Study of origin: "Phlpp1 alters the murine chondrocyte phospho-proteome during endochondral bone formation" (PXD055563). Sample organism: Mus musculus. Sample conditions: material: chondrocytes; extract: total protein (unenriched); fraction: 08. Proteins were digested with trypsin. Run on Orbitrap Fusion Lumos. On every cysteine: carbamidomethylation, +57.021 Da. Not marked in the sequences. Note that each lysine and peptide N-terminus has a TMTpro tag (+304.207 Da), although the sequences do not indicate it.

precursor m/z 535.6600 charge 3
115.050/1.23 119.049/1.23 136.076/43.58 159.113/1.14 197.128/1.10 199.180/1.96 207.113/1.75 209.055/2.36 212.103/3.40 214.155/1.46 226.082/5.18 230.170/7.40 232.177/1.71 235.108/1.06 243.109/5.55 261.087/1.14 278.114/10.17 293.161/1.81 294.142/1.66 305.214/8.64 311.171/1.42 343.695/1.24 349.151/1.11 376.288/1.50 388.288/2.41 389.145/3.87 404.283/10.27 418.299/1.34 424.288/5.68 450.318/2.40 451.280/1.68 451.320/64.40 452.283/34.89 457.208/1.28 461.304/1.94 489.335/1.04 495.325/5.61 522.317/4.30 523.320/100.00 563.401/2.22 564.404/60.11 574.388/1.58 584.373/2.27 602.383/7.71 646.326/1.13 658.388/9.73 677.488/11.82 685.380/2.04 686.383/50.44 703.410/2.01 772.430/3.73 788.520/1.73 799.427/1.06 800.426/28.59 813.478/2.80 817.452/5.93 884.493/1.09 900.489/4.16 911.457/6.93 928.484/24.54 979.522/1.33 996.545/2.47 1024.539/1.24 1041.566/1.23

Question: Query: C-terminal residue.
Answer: Lysine (K)

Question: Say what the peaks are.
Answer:
  136.08 Y immonium
  207.11 internal-AY-CO
  235.11 internal-AY
  243.11 internal-NQ
  278.11 internal-YN
  305.21 tag ion
  349.15 internal-AYN
  424.29 a1
  451.32 y1
  452.28 b1
  495.33 a2
  523.32 b2
  564.40 y2
  658.39 a3
  677.49 y3
  686.38 b3
  772.43 a4
  788.52 y4-NH3
  800.43 b4
  900.49 a5
  911.46 b5-NH3
  928.48 b5
  1024.54 b6-NH3
  1041.57 b6

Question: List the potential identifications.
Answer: FAYNQLIK
Match confidence: very high

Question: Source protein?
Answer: Collagen alpha-2(VI) chain (Col6a2, Q02788), residues 724 to 731.

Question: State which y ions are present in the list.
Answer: y1, y2 and y3.